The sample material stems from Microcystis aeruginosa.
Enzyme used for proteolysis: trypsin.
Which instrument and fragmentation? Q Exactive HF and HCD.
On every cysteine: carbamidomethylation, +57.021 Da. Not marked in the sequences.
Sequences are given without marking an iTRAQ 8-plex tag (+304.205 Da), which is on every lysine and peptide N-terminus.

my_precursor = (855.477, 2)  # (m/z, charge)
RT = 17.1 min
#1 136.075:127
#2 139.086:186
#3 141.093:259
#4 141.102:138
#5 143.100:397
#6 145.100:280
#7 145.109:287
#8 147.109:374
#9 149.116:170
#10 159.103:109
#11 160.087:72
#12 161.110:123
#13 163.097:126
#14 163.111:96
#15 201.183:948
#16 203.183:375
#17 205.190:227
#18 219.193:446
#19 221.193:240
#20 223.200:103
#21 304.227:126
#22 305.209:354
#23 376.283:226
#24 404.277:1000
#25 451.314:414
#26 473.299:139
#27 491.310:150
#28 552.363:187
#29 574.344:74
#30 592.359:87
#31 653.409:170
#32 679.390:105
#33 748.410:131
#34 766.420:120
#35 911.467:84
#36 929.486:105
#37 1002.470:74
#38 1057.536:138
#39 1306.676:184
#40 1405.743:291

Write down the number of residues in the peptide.
Residues: 10.

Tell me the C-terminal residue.
Residue: lysine (K).

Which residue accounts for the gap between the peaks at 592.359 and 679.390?
Gap of 87.031 observed, consistent with residue mass 87.032 for serine (S).

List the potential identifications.
VSTSSYQTTK - 0.99

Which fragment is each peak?
136.075 -> imm. Y, 305.209 -> whole tag, 376.283 -> a(1), 404.277 -> b(1), 451.314 -> y(1), 473.299 -> b(2)-H2O, 491.310 -> b(2), 552.363 -> y(2), 574.344 -> b(3)-H2O, 592.359 -> b(3), 653.409 -> y(3), 679.390 -> b(4), 748.410 -> b(5)-H2O, 766.420 -> b(5), 911.467 -> b(6)-H2O, 929.486 -> b(6), 1057.536 -> b(7), 1306.676 -> y(9)

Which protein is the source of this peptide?
Glutamate-1-semialdehyde 2,1-aminomutase (hemL, B0JPW6), residues 2 to 11.

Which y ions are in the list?
y1, y2, y3 and y9.

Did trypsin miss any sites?
No.

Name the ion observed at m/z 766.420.
Ion b(5) is the peak at m/z 766.420: the first 5 residues (VSTSS), charge 1+.